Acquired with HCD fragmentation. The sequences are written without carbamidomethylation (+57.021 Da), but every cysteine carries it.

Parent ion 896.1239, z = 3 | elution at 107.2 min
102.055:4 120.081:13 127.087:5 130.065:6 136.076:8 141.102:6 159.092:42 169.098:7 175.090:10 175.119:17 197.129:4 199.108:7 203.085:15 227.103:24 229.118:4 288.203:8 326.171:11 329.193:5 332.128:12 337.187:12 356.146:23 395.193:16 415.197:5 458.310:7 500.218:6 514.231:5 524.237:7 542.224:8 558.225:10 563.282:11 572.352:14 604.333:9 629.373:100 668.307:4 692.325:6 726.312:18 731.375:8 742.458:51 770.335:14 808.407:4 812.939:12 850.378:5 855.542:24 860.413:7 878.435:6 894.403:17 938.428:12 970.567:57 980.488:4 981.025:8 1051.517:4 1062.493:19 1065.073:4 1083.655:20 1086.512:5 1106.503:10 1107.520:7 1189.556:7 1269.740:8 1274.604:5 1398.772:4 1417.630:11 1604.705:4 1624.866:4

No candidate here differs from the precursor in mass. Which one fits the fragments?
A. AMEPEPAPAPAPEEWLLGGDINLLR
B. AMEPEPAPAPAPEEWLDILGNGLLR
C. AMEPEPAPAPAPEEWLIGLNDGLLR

Option B. Matched b and y ions stand at 17 for A, 22 for B and 18 for C.

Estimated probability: 0.99
Fragment matches:
- y1, 175.119
- y2, 288.203
- y4, 458.310
- y5, 572.352
- y6, 629.373
- y7, 742.458
- y8, 855.542
- y9, 970.567
- y10, 1083.655
- y11, 1269.740
- y12, 1398.772
- y14, 1624.866
- y14^2, 812.939
- y18^2, 981.025
- y20^2, 1065.073
- b2, 203.085
- b3, 332.128
- b5, 558.225
- b7, 726.312
- b9, 894.403
- b11, 1062.493
- b14, 1417.630
- a2, 175.090
- int(PA-CO), 141.102
- int(PA), 169.098
- int(EP-CO), 199.108
- int(EP), 227.103
- int(LD), 229.118
- int(PAPA), 337.187
- int(EPE), 356.146
- int(PEPA), 395.193
- int(WLD), 415.197
- int(PAPEE), 524.237
- int(PEEW), 542.224
- int(PEPAPA), 563.282
- int(PEEWLD), 770.335
- imm(E), 102.055
- imm(W), 159.092